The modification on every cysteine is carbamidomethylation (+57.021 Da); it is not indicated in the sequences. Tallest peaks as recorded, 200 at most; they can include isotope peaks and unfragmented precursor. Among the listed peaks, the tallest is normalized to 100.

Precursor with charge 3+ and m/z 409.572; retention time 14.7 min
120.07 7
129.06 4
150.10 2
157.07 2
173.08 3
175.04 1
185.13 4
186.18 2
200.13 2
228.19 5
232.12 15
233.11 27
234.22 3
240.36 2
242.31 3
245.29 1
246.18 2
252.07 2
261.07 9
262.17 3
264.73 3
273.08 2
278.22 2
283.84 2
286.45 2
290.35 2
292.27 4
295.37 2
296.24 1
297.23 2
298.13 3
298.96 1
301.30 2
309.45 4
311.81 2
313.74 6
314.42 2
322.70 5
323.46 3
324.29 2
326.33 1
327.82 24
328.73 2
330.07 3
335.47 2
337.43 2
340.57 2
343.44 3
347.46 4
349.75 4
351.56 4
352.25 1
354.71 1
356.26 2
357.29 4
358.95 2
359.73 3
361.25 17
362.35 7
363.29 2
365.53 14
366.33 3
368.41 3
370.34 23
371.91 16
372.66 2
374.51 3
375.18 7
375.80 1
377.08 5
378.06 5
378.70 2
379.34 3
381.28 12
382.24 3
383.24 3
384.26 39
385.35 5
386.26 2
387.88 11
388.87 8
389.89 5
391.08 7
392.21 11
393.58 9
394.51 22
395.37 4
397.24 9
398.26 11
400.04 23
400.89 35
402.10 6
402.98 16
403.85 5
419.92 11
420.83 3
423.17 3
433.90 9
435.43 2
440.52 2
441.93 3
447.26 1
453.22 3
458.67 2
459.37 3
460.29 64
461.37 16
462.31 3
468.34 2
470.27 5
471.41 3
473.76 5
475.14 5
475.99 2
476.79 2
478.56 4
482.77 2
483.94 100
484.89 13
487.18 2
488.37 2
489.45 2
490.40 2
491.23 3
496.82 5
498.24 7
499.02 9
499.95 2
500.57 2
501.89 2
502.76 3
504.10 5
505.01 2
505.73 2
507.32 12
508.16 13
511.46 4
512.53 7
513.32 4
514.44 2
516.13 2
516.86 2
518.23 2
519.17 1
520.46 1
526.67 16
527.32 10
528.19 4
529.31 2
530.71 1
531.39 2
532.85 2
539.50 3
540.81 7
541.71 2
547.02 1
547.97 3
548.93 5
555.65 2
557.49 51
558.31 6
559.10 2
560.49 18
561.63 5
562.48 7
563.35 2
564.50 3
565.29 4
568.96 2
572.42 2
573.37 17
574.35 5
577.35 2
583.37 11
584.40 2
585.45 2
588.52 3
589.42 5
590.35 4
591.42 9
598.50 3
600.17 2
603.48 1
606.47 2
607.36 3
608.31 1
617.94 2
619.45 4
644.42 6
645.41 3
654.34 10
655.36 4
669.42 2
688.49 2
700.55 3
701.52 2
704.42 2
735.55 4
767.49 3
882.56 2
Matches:
1) LFKGHAIVEGR - 99%
PTMs: none
Chemical formula: C56H91N17O14
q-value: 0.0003
Protein match: Argininosuccinate synthase (argG, O34347)
Location: 343-353
Interpreted peaks:
- 232.12: y2
- 361.25: y3
- 460.29: y4
- 573.37: y5
- 644.42: y6
- 419.92: y8²⁺
- 483.94: y9²⁺
- 557.49: y10²⁺
- 261.07: b2
- 583.37: b5
- 654.34: b6
- 327.82: b6²⁺
- 767.49: b7
- 384.26: b7²⁺
- 433.90: b8²⁺
- 233.11: a2
- 120.07: Imm-F
- 461.37: y4 isotope
- 574.35: y5 isotope
- 584.40: b5 isotope
- 655.36: b6 isotope

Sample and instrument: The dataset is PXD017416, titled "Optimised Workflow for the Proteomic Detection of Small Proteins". Species: Bacillus subtilis subsp. subtilis str. 168. The sample: strain: 168 trp+; material: cells (intracellular proteins); extract: Arg-C digest; method: LTQ Orbitrap Elite, CID. The method of fragmentation was CID. The fragment scans are low resolution (about ±0.5 m/z).